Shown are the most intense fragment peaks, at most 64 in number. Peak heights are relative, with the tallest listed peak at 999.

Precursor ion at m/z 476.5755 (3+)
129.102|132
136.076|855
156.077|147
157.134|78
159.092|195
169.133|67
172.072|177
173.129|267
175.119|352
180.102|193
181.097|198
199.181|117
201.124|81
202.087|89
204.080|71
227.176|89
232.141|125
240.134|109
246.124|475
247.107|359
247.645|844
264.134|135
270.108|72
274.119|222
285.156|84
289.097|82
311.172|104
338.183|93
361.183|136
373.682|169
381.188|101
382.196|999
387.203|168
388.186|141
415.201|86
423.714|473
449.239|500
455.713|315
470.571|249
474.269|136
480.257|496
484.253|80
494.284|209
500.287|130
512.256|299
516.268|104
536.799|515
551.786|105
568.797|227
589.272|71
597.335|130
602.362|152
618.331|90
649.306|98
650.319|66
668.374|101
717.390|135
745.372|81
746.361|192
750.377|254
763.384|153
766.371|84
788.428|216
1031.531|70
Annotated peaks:
* 175.119 = y1
* 494.284 = y3
* 247.645 = y3++
* 763.384 = y6
* 382.196 = y6++
* 455.713 = y7++
* 512.256 = y8++
* 568.797 = y9++
* 649.306 = y5-NH3
* 746.361 = y6-NH3
* 373.682 = y6-NH3++
* 423.714 = y7-CH4SO++
* 480.257 = y8-CH4SO++
* 536.799 = y9-CH4SO++
* 274.119 = b2-H2O
* 387.203 = b3-H2O
* 388.186 = b3-NH3
* 500.287 = b4-H2O
* 264.134 = a2
* 470.571 = precursor-H2O+++
* 199.181 = int(LL-CO)
* 227.176 = int(LL)
* 270.108 = int(PGD)
* 415.201 = int(LM[+15.9949]PG)
* 589.272 = int(PGDYR)
* 136.076 = immonium Y
Ranking:
  QYLLM[+15.9949]PGDYRR - confident, 99%
Modified residues: oxidation on M5
Precursor error: +1.4 ppm
Explained intensity: 58%
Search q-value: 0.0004
Protein's organism: Homo sapiens
Order taken from the database: Q1-Y2, P6-D8, Y9-R10

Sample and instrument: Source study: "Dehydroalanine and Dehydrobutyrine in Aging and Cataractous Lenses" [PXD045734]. Sample: Homo sapiens. The proteins underwent trypsin digestion. Which instrument and fragmentation? Q Exactive and HCD.